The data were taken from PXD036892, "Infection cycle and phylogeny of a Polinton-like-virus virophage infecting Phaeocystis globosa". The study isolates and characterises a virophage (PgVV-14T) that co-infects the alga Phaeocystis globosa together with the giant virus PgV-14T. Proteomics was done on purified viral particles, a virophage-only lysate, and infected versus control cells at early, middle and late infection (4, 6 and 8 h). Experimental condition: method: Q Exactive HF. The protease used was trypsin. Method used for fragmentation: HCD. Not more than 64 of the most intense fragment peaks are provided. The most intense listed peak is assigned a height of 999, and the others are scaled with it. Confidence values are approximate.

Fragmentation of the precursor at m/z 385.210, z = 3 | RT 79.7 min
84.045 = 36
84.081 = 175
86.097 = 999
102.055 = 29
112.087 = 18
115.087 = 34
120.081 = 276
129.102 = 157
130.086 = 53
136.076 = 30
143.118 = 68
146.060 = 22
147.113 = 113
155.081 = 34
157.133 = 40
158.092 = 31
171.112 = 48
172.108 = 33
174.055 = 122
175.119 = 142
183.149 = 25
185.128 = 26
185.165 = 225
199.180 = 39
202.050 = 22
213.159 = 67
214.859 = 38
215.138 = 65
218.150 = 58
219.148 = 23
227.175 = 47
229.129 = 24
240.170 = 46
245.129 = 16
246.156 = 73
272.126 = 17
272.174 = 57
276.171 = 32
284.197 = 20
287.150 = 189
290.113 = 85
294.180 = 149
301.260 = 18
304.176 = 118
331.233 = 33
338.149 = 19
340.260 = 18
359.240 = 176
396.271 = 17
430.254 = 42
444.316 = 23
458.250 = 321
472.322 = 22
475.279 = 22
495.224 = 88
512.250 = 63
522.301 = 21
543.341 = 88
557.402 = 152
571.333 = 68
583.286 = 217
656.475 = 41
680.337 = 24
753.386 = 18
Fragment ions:
m/z 86.097: imm L/I
m/z 458.250: b4
m/z 120.081: imm F
m/z 583.286: y4
m/z 287.150: b2-NH3
m/z 84.081: imm K-NH3
m/z 129.102: y1-H2O
m/z 294.180: y2
m/z 304.176: b2
m/z 147.113: y1
m/z 495.224: y3-NH3
m/z 543.341: a5
m/z 290.113: internal-AW[+31.9898]
m/z 143.118: internal-GI-CO
m/z 571.333: b5
m/z 512.250: y3
m/z 130.086: y1-NH3
m/z 171.112: internal-GI
m/z 430.254: a4
m/z 157.133: internal-IA-CO
m/z 155.081: internal-PG
m/z 276.171: y2-H2O
m/z 185.128: internal-IA
m/z 112.087: imm R-NH3
m/z 753.386: y6
Top candidate: FRPGIAW[+31.9898]FK - 0.90
Calculated mass: 1152.6080 Da
Intensity explained: 64%
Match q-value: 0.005
Observed mass: 1152.608 Da
Order not fixed by the main ion series: F1-R2